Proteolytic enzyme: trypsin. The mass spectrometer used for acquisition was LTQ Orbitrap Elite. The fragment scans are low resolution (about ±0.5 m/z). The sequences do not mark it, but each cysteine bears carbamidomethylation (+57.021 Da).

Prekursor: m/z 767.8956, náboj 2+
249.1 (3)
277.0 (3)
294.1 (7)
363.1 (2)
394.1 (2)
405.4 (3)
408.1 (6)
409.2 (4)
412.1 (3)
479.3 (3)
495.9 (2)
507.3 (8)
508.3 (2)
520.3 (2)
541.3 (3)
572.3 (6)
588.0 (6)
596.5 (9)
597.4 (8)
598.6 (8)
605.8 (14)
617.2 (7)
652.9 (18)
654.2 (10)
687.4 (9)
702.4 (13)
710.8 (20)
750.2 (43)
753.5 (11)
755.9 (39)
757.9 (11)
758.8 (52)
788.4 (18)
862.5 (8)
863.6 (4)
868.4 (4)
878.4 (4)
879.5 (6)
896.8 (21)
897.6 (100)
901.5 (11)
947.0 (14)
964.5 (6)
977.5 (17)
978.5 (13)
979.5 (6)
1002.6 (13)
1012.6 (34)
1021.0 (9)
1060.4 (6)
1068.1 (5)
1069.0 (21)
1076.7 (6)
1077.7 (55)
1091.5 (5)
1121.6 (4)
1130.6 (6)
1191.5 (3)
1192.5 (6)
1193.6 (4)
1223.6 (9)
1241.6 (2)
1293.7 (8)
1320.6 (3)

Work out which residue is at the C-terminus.
That is arginine (R).

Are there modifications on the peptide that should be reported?
Yes, it has a heavy SILAC label on R12.

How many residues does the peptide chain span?
Residues: 12.

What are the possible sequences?
QLYQTLTDYDIR[Label:13C(6)] (prob. 99%)

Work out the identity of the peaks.
294.1 y2, 572.3 y4, 687.4 y5, 788.4 y6, 901.5 y7, 1002.6 y8, 1130.6 y9, 1293.7 y10, 405.4 b3, 1241.6 b10, 617.2 b5-NH3, 1223.6 b10-H2O, 758.8 precursor-H2O++